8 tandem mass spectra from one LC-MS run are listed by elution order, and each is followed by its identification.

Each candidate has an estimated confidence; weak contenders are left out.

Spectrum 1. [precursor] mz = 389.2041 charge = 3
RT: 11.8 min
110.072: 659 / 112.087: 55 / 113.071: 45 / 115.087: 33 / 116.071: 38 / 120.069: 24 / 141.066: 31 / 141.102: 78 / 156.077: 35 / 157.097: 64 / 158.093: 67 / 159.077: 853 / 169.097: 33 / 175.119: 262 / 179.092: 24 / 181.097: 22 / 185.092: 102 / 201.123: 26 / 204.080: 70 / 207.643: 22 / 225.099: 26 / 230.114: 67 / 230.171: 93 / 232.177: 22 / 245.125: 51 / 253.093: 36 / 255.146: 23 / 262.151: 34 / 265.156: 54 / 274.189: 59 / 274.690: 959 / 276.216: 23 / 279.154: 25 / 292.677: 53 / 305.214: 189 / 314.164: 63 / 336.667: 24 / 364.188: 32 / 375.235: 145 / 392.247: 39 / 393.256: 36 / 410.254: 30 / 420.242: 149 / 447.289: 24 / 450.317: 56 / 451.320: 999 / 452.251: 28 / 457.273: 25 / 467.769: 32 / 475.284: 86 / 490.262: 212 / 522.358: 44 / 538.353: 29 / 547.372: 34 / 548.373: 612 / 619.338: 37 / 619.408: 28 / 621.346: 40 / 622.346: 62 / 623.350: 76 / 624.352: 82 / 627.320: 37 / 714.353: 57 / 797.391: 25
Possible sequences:
* [TMTpro]-M[Oxidation]SHDISR	99%
Mass error: +1.9 ppm
Precursor neutral mass: 1164.590 Da
Order taken from the database: none
Fragment annotation:
m/z 110.072: imm. H
m/z 112.087: imm. R-NH3
m/z 158.093: y1-NH3
m/z 175.119: y1
m/z 245.125: y2-NH3
m/z 262.151: y2
m/z 305.214: cleaved tag
m/z 314.164: y5 2+
m/z 375.235: y3
m/z 452.251: b1
m/z 475.284: b2-CH4SO
m/z 490.262: y4
m/z 627.320: y5
m/z 714.353: y6

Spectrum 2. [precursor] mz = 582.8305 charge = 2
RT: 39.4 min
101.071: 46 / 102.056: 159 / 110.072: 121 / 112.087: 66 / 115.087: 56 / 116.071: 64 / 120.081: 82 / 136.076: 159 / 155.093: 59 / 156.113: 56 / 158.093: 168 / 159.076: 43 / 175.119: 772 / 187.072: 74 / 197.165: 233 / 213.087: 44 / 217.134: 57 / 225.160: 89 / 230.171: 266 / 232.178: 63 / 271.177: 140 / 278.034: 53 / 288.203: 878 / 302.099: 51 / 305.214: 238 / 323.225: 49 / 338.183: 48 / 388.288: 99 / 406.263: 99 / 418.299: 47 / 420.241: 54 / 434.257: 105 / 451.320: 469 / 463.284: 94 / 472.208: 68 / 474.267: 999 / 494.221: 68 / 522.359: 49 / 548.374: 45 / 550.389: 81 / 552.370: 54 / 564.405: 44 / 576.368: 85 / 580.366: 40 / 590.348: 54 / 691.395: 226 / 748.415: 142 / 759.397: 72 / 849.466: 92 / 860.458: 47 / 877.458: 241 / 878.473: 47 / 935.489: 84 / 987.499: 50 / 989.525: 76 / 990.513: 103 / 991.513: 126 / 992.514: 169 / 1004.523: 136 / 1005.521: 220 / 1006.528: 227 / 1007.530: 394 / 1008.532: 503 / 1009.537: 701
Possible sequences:
* [TMTpro]-TGLDGEIR	99%
Mass error: -0.6 ppm
Protein match: Peroxidase 70 (PER70, Q9FMI7)
Precursor neutral mass: 1163.646 Da
Order taken from the database: none
Fragment annotation:
m/z 102.056: imm. E
m/z 112.087: imm. R-NH3
m/z 158.093: y1-NH3
m/z 175.119: y1
m/z 271.177: y2-NH3
m/z 288.203: y2
m/z 302.099: internal DGE
m/z 305.214: cleaved tag
m/z 406.263: b1
m/z 463.284: b2
m/z 474.267: y4
m/z 548.374: a3
m/z 576.368: b3
m/z 691.395: b4
m/z 748.415: b5
m/z 759.397: y7
m/z 849.466: a6
m/z 877.458: b6

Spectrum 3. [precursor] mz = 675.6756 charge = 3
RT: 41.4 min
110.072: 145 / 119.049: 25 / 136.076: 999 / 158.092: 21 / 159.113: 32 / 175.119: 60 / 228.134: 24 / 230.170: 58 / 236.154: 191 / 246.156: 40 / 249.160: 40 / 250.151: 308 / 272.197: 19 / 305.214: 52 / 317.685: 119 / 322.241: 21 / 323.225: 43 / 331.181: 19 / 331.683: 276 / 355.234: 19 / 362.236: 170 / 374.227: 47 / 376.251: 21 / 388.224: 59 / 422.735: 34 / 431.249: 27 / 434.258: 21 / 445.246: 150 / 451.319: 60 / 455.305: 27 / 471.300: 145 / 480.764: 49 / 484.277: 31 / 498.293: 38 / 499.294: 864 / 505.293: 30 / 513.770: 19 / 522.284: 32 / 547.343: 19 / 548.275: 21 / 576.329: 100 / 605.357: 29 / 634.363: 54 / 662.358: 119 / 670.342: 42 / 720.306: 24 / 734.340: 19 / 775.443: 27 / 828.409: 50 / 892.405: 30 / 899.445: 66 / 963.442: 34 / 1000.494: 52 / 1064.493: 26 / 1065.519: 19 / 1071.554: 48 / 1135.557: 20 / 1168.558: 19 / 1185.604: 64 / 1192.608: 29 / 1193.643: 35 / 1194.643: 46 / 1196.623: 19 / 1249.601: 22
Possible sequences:
* [TMTpro]-VNSVNGDTTLC[Carbamidomethyl]SNPSR	90%
Mass error: +6.5 ppm
Protein match: Translation factor GUF1 homolog, chloroplastic (At5g08650, Q9FNM5)
Precursor neutral mass: 2024.005 Da
Order taken from the database: V1-S3, V4-T9, C11-S15
Fragment annotation:
m/z 158.092: y1-NH3
m/z 175.119: y1
m/z 305.214: cleaved tag
m/z 605.357: b3
m/z 720.306: y6
m/z 1192.608: b9

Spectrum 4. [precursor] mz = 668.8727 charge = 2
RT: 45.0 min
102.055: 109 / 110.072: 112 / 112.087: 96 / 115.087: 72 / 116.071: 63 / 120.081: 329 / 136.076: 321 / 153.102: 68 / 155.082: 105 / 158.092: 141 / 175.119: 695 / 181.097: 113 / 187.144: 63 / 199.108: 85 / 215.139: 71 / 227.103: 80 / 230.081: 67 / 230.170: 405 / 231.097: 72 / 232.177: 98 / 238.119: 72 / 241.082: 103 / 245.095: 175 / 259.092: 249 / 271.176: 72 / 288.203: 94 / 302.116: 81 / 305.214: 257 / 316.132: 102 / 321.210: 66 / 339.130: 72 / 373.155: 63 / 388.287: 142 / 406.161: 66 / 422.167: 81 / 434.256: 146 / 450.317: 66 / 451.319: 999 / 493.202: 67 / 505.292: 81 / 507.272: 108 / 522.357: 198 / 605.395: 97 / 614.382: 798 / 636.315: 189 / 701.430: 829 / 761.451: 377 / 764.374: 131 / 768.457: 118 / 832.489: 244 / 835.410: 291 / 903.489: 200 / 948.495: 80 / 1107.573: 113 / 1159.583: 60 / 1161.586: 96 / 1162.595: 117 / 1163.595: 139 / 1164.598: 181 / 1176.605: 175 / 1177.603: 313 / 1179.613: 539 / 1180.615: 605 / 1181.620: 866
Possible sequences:
* [TMTpro]-ESDAGALTLR	99%
Mass error: -0.8 ppm
Precursor neutral mass: 1335.731 Da
Order taken from the database: S2-D3, A4-G5
Fragment annotation:
m/z 102.055: imm. E
m/z 112.087: imm. R-NH3
m/z 158.092: y1-NH3
m/z 175.119: y1
m/z 271.176: y2-NH3
m/z 288.203: y2
m/z 305.214: cleaved tag
m/z 434.256: b1
m/z 636.315: b3
m/z 701.430: y7
m/z 764.374: b5
m/z 835.410: b6
m/z 903.489: y9
m/z 948.495: b7

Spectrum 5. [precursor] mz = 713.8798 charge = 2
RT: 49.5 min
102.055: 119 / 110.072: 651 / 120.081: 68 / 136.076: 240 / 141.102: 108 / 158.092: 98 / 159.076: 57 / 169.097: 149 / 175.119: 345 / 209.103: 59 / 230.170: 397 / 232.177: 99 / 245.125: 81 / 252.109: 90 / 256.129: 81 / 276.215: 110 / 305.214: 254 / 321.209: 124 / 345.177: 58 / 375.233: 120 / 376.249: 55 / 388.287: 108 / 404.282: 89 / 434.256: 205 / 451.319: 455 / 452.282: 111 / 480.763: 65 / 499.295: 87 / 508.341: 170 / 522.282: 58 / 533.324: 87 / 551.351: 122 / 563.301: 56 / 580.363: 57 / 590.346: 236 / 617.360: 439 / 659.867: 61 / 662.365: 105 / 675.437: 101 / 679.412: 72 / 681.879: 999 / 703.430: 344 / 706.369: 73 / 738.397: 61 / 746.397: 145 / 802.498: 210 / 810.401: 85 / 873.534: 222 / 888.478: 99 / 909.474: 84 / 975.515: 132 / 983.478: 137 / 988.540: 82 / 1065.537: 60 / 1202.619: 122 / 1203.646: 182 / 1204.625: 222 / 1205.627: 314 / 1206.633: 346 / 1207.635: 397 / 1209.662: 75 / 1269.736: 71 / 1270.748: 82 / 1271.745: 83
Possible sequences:
* [TMTpro]-M[Oxidation]SGVDLELSR	90%
Mass error: -0.5 ppm
Precursor neutral mass: 1425.745 Da
Order taken from the database: G3-D5, L6-E7, L8-S9
Fragment annotation:
m/z 102.055: imm. E
m/z 158.092: y1-NH3
m/z 175.119: y1
m/z 245.125: y2-NH3
m/z 305.214: cleaved tag
m/z 375.233: y3
m/z 617.360: y5
m/z 681.879: prec-CH4SO 2+
m/z 746.397: b5-CH4SO
m/z 810.401: b5
m/z 888.478: y8
m/z 975.515: y9

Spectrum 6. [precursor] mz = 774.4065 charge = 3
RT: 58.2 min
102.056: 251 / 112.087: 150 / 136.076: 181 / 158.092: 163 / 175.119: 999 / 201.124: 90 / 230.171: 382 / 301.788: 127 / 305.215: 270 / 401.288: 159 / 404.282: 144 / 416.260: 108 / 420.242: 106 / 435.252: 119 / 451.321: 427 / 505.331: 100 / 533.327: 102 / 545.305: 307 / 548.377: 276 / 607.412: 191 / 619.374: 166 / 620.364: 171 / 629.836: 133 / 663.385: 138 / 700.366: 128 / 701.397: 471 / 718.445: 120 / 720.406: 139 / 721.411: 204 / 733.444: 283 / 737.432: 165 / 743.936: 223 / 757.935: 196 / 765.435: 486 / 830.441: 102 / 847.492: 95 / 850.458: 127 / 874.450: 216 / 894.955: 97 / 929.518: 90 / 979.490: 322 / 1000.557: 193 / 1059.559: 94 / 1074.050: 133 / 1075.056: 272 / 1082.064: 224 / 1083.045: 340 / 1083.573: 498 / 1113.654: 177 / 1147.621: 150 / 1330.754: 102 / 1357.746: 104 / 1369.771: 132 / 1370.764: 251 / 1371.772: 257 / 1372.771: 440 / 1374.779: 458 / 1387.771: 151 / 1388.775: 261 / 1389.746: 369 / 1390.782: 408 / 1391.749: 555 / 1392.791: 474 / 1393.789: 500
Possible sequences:
* [TMTpro]-VESLSNENQSLRDELQR	99%
Mass error: +1.4 ppm
Precursor neutral mass: 2320.198 Da
Order taken from the database: S5-E7, N8-S10, L11-D13, L15-Q16
Fragment annotation:
m/z 102.056: imm. E
m/z 112.087: imm. R-NH3
m/z 158.092: y1-NH3
m/z 175.119: y1
m/z 305.215: cleaved tag
m/z 404.282: b1
m/z 416.260: y3
m/z 505.331: a2
m/z 533.327: b2
m/z 545.305: y4
m/z 620.364: b3
m/z 629.836: y10 2+
m/z 733.444: b4
m/z 894.955: y15 2+
m/z 929.518: y7
m/z 1074.050: b16 2+

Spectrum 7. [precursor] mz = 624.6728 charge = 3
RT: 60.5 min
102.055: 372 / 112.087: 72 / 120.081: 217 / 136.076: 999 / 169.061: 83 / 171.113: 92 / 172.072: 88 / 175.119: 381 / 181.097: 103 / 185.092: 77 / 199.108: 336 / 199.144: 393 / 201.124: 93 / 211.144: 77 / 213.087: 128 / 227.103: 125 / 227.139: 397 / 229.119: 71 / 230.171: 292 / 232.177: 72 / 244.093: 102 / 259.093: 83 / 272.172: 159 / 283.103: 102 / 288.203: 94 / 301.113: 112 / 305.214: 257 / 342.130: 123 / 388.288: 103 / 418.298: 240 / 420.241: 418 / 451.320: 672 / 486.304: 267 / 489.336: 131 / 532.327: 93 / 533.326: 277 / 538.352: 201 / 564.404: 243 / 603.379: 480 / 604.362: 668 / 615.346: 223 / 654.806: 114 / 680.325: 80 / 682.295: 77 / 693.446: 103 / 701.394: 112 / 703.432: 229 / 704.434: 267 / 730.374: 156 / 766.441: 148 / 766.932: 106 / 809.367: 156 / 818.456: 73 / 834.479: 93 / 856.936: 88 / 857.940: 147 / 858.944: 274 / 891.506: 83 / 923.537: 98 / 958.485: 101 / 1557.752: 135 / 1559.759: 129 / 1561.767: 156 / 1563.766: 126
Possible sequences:
* [TMTpro]-DMEELRDDIK[TMTpro]	90%
Mass error: +0.5 ppm
Precursor neutral mass: 1870.997 Da
Order taken from the database: M2-E3, L5-D8
Fragment annotation:
m/z 102.055: imm. E
m/z 112.087: imm. R-NH3
m/z 305.214: cleaved tag
m/z 420.241: b1
m/z 451.320: y1
m/z 532.327: y6 2+
m/z 564.404: y2
m/z 654.806: b8 2+
m/z 680.325: b3
m/z 809.367: b4
Probable second peptide in the scan: [TMTpro]-LANYM[Oxidation]EVDEPTLR, 3+, precursor 624.32. Ions: y1 175.119, y2 288.203, y4 486.304, b2 489.336, b3 603.379, y5 615.346, y6 730.374, b4 766.441, y8 958.485

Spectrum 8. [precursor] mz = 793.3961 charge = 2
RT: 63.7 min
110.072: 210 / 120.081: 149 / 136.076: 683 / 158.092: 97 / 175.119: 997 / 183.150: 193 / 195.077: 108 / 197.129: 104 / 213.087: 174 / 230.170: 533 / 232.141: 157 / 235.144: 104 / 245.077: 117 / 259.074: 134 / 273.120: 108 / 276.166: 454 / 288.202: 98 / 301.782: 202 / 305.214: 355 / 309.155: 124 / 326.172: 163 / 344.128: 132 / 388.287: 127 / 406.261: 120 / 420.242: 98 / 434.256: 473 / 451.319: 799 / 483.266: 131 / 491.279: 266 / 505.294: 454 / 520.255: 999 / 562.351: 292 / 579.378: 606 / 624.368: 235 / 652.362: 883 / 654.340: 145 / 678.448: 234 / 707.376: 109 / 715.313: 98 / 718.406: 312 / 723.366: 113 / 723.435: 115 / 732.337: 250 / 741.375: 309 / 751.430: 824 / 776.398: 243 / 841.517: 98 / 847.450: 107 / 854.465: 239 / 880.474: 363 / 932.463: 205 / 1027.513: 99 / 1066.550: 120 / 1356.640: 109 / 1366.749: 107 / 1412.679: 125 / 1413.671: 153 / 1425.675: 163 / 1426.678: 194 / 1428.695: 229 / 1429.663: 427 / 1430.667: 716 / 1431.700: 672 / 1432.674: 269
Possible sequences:
* [TMTpro]-GYESIPDMVDR	98%
Mass error: -0.1 ppm
Precursor neutral mass: 1584.778 Da
Order taken from the database: G1-E3, P6-D7, M8-D10
Fragment annotation:
m/z 136.076: imm. Y
m/z 158.092: y1-NH3
m/z 175.119: y1
m/z 273.120: y2-NH3
m/z 305.214: cleaved tag
m/z 326.172: internal IPD
m/z 344.128: internal PDM
m/z 520.255: y4
m/z 654.340: b3
m/z 715.313: y6-NH3
m/z 723.366: b4-H2O
m/z 732.337: y6
m/z 741.375: b4
m/z 854.465: b5
m/z 932.463: y8
m/z 1066.550: b7

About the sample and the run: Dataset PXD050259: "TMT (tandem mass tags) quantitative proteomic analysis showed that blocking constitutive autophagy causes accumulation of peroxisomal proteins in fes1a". In terms of species, the sample is from Arabidopsis thaliana. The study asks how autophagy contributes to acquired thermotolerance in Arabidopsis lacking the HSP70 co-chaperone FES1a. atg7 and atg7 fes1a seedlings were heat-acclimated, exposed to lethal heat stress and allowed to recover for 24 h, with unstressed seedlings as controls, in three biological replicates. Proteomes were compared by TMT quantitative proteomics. The sample: material: seedlings; medium: MS solid medium. The proteins had been digested by trypsin. How were the spectra acquired? On Q Exactive HF, using HCD.